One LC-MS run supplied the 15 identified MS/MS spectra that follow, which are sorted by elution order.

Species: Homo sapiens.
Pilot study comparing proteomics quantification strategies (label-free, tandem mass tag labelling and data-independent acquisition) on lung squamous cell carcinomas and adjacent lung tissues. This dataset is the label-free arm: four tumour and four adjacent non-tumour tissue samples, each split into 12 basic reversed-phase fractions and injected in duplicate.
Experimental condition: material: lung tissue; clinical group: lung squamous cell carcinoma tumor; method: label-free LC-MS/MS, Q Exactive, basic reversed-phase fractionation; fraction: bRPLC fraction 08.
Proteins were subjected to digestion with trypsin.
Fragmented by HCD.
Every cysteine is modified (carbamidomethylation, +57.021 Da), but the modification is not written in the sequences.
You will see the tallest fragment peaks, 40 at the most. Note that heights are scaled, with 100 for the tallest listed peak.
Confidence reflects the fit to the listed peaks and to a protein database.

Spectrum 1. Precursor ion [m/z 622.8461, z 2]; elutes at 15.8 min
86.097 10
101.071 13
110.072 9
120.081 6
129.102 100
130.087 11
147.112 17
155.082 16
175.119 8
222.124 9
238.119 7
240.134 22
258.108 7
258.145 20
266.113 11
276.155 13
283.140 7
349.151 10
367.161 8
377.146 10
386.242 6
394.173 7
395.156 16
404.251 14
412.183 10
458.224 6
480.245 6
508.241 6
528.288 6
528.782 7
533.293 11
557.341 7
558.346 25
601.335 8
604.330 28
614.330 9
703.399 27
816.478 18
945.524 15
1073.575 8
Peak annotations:
ion	m/z
y1 +K	147.112
y2 +E	276.155
y3 +K	404.251
y4 +E	533.293
y5 +A	604.330
y6 +V	703.399
y7 +I	816.478
y8 +E	945.524
y9 +Q	1073.575
y1-H2O	129.102
y1-NH3	130.087
y2-H2O	258.145
y3-H2O	386.242
y9-H2O++	528.288
y9-NH3++	528.782
b2-NH3	283.140
b3-NH3	412.183
precursor-NH3++	614.330
int(QE)	258.108
int(AEKE)	458.224
L/I immonium	86.097
Q immonium	101.071
Suggested sequence: (carb)-KQEIVAEKEK
Chance of being right: 0.99
Also possible: none found

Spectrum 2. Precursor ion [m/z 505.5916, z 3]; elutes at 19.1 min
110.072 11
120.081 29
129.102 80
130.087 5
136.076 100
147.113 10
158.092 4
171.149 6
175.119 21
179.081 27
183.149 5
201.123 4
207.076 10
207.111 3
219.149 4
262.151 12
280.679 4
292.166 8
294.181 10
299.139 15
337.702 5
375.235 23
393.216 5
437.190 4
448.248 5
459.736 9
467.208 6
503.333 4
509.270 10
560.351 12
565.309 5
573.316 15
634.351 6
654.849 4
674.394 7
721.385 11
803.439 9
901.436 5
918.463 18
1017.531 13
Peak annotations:
ion	m/z
y1 +R	175.119
y2 +S	262.151
y3 +I	375.235
y4 +K	503.333
y5 +G	560.351
y5++	280.679
y6 +N	674.394
y6++	337.702
y7 +E	803.439
y8 +D	918.463
y8++	459.736
y9 +V	1017.531
y9++	509.270
y10++ +K	573.316
y11++ +Y	654.849
b1 +(carb)-Y	207.076
y1-NH3	158.092
y7-H2O++	393.216
y8-NH3	901.436
a1	179.081
int(IS)	201.123
int(YK)	292.166
Y immonium	136.076
Suggested sequence: (carb)-YYKVDENGKISR
Chance of being right: 0.99
Also possible: none found

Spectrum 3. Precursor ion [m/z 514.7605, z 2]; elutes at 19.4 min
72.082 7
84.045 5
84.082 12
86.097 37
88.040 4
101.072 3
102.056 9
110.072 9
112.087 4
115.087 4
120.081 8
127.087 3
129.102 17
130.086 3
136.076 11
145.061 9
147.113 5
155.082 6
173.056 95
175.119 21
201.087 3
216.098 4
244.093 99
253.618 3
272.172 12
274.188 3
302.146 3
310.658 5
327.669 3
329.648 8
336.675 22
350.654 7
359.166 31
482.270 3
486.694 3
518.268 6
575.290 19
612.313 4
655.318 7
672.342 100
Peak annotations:
ion	m/z
y1 +R	175.119
y5	518.268
y6 +G	575.290
y7 +P	672.342
y7++	336.675
b1 +(carb)-E	173.056
b2 +A	244.093
y7-NH3	655.318
y7-H2O++	327.669
a1	145.061
a2	216.098
int(PG-CO)	127.087
int(PG)	155.082
E-H2O immonium	84.045
L/I immonium	86.097
Q immonium	101.072
E immonium	102.056
R-NH3 immonium	112.087
Suggested sequence: (carb)-EALPGSGQAR
Chance of being right: 0.99
Also possible: none found

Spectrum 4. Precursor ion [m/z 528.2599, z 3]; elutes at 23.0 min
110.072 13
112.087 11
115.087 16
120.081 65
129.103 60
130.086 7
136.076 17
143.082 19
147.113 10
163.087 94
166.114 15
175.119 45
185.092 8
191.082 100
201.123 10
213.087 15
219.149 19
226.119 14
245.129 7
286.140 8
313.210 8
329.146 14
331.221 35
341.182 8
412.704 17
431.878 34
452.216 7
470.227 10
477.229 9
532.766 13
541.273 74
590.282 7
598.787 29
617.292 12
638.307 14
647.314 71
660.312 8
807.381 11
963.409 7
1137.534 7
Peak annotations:
ion	m/z
y1 +R	175.119
y2 +R	331.221
y2++	166.114
y7++	412.704
y8++ +E	477.229
y9++ +K	541.273
y10++ +D	598.787
y11++ +P	647.314
y11+++	431.878
b1 +(carb)-F	191.082
y2-H2O	313.210
y6-NH3	660.312
y7-NH3	807.381
y9-NH3++	532.766
y11-H2O++	638.307
a1	163.087
int(PD-CO)	185.092
int(PD)	213.087
int(PDK)	341.182
int(PDKE)	470.227
int(PDKEF)	617.292
R-NH3 immonium	112.087
F immonium	120.081
Suggested sequence: (carb)-FVPDKEFSGSDRR
Chance of being right: 0.99
Also possible: none found

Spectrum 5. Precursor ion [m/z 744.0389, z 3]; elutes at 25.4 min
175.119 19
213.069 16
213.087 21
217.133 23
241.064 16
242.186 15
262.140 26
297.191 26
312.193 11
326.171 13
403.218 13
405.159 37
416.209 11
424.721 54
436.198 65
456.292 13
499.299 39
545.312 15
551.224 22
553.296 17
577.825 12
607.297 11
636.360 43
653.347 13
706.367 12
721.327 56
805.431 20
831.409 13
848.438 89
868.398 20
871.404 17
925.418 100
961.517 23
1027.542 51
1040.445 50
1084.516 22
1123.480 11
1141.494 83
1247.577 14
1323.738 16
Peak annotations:
ion	m/z
y1 +R	175.119
y3 +TC	436.198
y4 +D	551.224
y6 +GI	721.327
y7 +F	868.398
y8 +G	925.418
y9 +D	1040.445
y10 +T	1141.494
b4	499.299
b5 +H	636.360
b7 +PD	848.438
b7++	424.721
b8 +L	961.517
b9++ +K	545.312
b11++ +TD	653.347
y10-H2O	1123.480
b7-NH3	831.409
b7-NH3++	416.209
int(PD)	213.087
int(LK)	242.186
int(PDL)	326.171
Suggested sequence: (carb)-VVTRHPDLKTDGFGIDTCR
Chance of being right: 0.99
Also possible: none found

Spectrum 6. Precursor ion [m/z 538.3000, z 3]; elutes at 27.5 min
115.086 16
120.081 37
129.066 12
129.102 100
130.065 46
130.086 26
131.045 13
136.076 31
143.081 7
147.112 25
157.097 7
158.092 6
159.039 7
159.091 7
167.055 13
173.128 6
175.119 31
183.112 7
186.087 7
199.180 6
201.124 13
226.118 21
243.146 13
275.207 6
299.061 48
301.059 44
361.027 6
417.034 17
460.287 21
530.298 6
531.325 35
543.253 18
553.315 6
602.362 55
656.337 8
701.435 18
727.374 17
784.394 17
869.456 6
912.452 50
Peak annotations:
ion	m/z
y1 +K	147.112
y2 +K	275.207
y4 +AN	460.287
y5 +A	531.325
y6 +A	602.362
y7 +V	701.435
b1 +(carb)-D	159.039
b4 +LDR	543.253
b5 +I	656.337
b6 +A	727.374
b7 +G	784.394
b8 +Q	912.452
y1-H2O	129.102
y1-NH3	130.086
a1	131.045
Suggested sequence: (carb)-DLDRIAGQVAAANKK
Chance of being right: 0.90
Also possible: none found

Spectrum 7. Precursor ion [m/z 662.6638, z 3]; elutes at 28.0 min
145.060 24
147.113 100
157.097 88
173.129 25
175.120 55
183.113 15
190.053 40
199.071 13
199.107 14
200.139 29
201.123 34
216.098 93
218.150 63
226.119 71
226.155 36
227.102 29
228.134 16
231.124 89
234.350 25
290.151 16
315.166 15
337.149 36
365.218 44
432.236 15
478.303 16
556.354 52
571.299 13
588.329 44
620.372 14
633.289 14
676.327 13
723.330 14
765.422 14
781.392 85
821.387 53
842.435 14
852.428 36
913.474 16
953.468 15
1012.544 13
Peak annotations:
ion	m/z
y1 +K	147.113
y2 +A	218.150
y3 +F	365.218
y3++	183.113
y4 +I	478.303
y7 +GMD	781.392
y8 +A	852.428
y9 +T	953.468
b1 +(carb)-L	157.097
y2-H2O	200.139
y2-NH3	201.123
y12-H2O++	633.289
b2-H2O	226.119
b5-H2O	588.329
int(PE-CO)	199.107
int(NT)	216.098
int(PK)	226.155
int(PE)	227.102
Suggested sequence: (carb)-LSPKHPESNTAGMDIFAK
Chance of being right: 0.90
Also possible: none found

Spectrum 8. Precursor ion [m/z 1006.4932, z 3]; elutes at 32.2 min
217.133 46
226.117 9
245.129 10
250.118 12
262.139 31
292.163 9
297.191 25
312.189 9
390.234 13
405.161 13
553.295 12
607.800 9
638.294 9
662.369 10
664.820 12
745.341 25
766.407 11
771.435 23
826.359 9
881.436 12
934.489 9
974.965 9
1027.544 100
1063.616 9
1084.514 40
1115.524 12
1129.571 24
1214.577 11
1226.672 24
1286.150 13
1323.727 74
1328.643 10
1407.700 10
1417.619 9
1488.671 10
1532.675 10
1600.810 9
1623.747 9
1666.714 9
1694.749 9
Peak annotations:
ion	m/z
y2 +DK	262.139
y3 +K	390.234
y4 +Y	553.295
y8	1027.544
y10 +AK	1226.672
y11 +P	1323.727
y11++	662.369
y13 +NY	1600.810
y24++	1407.700
b12	1417.619
b14 +NY	1694.749
int(PF-CO)	217.133
int(PF)	245.129
int(YK)	292.163
int(PAK)	297.191
int(PTL)	312.189
int(PTLYYK)	766.407
Suggested sequence: (carb)-CPFPSRPDNGFVNYPAKPTLYYKDK
Chance of being right: 0.90
Also possible: none found

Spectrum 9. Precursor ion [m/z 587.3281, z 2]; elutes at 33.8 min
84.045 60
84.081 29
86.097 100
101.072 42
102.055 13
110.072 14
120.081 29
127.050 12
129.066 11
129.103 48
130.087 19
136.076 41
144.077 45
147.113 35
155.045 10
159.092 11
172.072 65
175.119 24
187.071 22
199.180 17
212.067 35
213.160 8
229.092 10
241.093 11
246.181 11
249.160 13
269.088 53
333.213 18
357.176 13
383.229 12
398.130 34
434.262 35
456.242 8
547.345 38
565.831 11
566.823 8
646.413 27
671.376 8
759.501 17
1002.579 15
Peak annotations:
ion	m/z
y1 +K	147.113
y2 +V	246.181
y3 +S	333.213
y4 +T	434.262
y5 +I	547.345
y6 +V	646.413
y7 +L	759.501
y10 +GGE	1002.579
b1 +(carb)-Q	172.072
b2 +G	229.092
y1-H2O	129.103
y1-NH3	130.087
b2-NH3	212.067
b3-NH3	269.088
b4-NH3	398.130
a1	144.077
int(GE)	187.071
int(LV)	213.160
int(GGEL)	357.176
E-H2O immonium	84.045
K-NH3 immonium	84.081
L/I immonium	86.097
Q immonium	101.072
E immonium	102.055
Suggested sequence: (carb)-QGGELVITSVK
Chance of being right: 0.99
Also possible: none found

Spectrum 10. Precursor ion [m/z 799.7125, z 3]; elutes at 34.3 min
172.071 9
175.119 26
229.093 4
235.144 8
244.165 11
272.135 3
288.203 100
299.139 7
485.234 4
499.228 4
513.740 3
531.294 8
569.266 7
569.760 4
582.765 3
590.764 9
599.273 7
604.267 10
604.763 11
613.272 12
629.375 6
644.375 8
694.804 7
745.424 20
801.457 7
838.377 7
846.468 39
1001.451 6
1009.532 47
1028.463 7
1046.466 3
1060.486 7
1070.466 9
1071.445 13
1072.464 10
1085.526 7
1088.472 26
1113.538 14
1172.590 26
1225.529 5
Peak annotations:
ion	m/z
y1 +R	175.119
y2 +L	288.203
y4 +QD	531.294
y5 +I	644.375
y6 +T	745.424
y7 +T	846.468
y8 +Y	1009.532
y9 +Y	1172.590
y19++	1113.538
b1 +(carb)-Q	172.071
b2 +G	229.093
b8	838.377
b9 +Y	1001.451
b10 +S	1088.472
b11 +H	1225.529
b11++	613.272
b12++ +Y	694.804
b10-H2O	1070.466
b10-NH3	1071.445
b11-H2O++	604.267
b11-NH3++	604.763
b18-H2O++	1046.466
a10	1060.486
int(RD)	272.135
Suggested sequence: (carb)-QGPGPSRDYSHYYTTIQDLR
Chance of being right: 0.99
Also possible: none found

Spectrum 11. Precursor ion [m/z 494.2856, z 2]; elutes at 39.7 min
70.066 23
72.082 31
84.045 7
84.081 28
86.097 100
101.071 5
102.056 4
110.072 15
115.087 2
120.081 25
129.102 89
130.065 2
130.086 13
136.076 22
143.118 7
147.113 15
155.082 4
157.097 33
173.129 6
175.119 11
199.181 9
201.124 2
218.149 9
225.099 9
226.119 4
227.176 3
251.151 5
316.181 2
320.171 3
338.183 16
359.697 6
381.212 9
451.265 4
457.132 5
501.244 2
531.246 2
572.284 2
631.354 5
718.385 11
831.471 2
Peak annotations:
ion	m/z
y1 +K	147.113
y2 +A	218.149
y3 +Y	381.212
y5 +HI	631.354
y5++	316.181
y6 +S	718.385
y6++	359.697
y7 +L	831.471
b1 +(carb)-I	157.097
y1-NH3	130.086
y2-NH3	201.124
a1	129.102
int(SH)	225.099
int(HI)	251.151
int(LSH-H2O)	320.171
int(LSH)	338.183
int(LSHI)	451.265
int(SHIY)	501.244
K-NH3 immonium	84.081
L/I immonium	86.097
H immonium	110.072
Y immonium	136.076
Suggested sequence: (carb)-ILSHIYAK
Chance of being right: 0.99
Also possible: none found

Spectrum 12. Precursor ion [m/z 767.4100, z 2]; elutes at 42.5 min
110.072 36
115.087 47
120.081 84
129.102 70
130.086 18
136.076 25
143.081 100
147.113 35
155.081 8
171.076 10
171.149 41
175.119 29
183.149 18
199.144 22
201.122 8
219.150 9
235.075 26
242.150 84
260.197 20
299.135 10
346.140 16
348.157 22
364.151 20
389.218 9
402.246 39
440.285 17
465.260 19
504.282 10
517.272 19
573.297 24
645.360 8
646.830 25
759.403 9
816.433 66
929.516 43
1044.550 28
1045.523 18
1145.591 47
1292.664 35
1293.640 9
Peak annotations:
ion	m/z
y1 +R	175.119
y3 +LN	402.246
y4 +D	517.272
y5 +K	645.360
y6 +N	759.403
y7 +G	816.433
y8 +L	929.516
y8++	465.260
y9 +D	1044.550
y10 +T	1145.591
y10++	573.297
y11 +F	1292.664
y11++	646.830
b1 +(carb)-V	143.081
b2 +V	242.150
b3 +F	389.218
a1	115.087
int(FTD-H2O)	346.140
int(FTD)	364.151
F immonium	120.081
Suggested sequence: (carb)-VVFTDLGNKDLNR
Chance of being right: 0.90
Also possible: none found

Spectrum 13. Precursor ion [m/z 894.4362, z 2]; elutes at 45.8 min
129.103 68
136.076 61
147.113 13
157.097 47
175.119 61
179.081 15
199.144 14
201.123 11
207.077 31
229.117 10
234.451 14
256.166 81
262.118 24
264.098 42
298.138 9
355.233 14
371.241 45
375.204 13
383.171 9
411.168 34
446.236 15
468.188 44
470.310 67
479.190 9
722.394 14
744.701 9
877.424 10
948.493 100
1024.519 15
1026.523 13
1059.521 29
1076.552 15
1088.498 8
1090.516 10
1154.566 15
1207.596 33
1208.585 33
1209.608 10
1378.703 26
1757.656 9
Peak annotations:
ion	m/z
y1 +R	175.119
y3 +PV	371.241
y4 +V	470.310
y6 +HD	722.394
y8 +PE	948.493
y9 +Q	1076.552
y10 +M	1207.596
b1 +(carb)-Y	207.077
b2 +G	264.098
b3 +F	411.168
b4 +G	468.188
y9-NH3	1059.521
a1	179.081
a3	383.171
int(GFG)	262.118
int(GFGL)	375.204
int(PEHD)	479.190
Y immonium	136.076
Suggested sequence: (carb)-YGFGLMQPEHDVPVR
Chance of being right: 0.90
Also possible: none found

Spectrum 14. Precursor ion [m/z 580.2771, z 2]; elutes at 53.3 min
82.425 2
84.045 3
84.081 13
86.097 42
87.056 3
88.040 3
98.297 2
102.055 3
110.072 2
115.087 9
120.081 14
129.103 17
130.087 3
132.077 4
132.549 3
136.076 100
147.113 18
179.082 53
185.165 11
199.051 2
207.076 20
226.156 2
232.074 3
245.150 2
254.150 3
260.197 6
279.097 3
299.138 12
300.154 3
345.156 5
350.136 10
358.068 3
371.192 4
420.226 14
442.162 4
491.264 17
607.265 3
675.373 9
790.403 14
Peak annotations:
ion	m/z
y1 +K	147.113
y2 +L	260.197
y3 +C	420.226
y4 +A	491.264
y6 +AI	675.373
y7 +D	790.403
b1 +(carb)-Y	207.076
y1-H2O	129.103
y1-NH3	130.087
a1	179.082
int(AC)	232.074
int(YD)	279.097
int(DAI)	300.154
int(IAC)	345.156
int(YDA)	350.136
int(DAIA)	371.192
K-NH3 immonium	84.081
L/I immonium	86.097
D immonium	88.040
Y immonium	136.076
Suggested sequence: (carb)-YYDAIACLK
Chance of being right: 0.99
Also possible: none found

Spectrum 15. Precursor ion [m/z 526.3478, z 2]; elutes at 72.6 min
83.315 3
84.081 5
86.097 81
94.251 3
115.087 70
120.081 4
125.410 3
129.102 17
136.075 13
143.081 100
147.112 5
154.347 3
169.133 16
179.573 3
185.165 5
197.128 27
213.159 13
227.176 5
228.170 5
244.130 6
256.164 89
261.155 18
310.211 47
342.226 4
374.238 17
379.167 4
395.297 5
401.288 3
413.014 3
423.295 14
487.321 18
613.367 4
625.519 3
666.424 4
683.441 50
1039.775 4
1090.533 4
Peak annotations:
ion	m/z
y1 +K	147.112
y2 +N	261.155
y3 +L	374.238
y4 +L	487.321
y6 +PV	683.441
y6++	342.226
b1 +(carb)-V	143.081
b2 +L	256.164
y1-H2O	129.102
y2-NH3	244.130
a1	115.087
a2	228.170
int(PV-CO)	169.133
int(VL-CO)	185.165
int(PV)	197.128
int(VL)	213.159
int(LL)	227.176
int(LPV)	310.211
int(LLPV)	423.295
K-NH3 immonium	84.081
L/I immonium	86.097
Suggested sequence: (carb)-VLLPVLLNK
Chance of being right: 0.99
Also possible: none found